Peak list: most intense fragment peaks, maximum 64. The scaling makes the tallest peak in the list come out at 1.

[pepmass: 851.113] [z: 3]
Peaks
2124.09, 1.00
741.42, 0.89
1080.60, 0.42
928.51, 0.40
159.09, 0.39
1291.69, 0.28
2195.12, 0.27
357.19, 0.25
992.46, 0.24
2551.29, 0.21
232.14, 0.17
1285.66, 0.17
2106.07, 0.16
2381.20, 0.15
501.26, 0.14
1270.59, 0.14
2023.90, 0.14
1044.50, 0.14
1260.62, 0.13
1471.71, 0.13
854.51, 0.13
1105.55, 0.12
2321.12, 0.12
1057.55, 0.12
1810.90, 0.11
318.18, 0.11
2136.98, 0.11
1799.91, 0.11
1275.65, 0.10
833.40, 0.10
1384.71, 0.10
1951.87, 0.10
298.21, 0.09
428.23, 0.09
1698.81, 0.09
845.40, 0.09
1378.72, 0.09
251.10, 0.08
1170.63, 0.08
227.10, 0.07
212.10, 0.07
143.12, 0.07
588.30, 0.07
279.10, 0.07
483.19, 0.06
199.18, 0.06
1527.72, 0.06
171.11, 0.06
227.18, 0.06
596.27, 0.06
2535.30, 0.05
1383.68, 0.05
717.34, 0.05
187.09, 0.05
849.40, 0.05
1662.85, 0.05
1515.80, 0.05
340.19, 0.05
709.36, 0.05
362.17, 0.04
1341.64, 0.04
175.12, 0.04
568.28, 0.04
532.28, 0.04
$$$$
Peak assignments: 175.12 y1 +R | 232.14 y2 +G | 741.42 y7 | 854.51 y8 +I | 1080.60 y10 +PE | 1291.69 y12 +PN | 1378.72 y13 +S | 1662.85 y15 +FH | 1799.91 y16 +H | 2124.09 y19 +PNL | 2195.12 y20 +A | 2381.20 y21 +W | 171.11 b2 +GL | 357.19 b3 +W | 428.23 b4 +A | 1260.62 b11 | 1471.71 b13 +PN | 1810.90 b16 +PEI | 2106.07 y19-H2O | 143.12 a2 | 2551.29 parent | 199.18 internal-LL-CO | 212.10 internal-PN | 227.10 internal-PE | 227.18 internal-LL | 298.21 internal-ALL | 340.19 internal-PEI | 159.09 immonium W
Best match: GLWAPNLHFHSPNPEIPALLDGR 99%
Elemental formula: C118H175N33O31
Monoisotopic mass: 2550.3132 Da
Bond coverage: 12 of 22
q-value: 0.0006
Protein match: Fatty acid synthase (FASN, P49327)
Neutral mass: 2550.317 Da

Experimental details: organism=Homo sapiens. Sample details: strain: HCT116; material: cells; treatment: doxorubicin and biotin; dose: doxorubicin 1 µM; biotin 50 µM; time: 24 h; medium: McCoy's 5A with dialyzed FBS; extract: streptavidin enrichment of biotinylated proteins. The sample was digested using trypsin. Run on Q Exactive. The peak lists were processed by MaxQuant, which moves fragments of known charge to their 1+ m/z.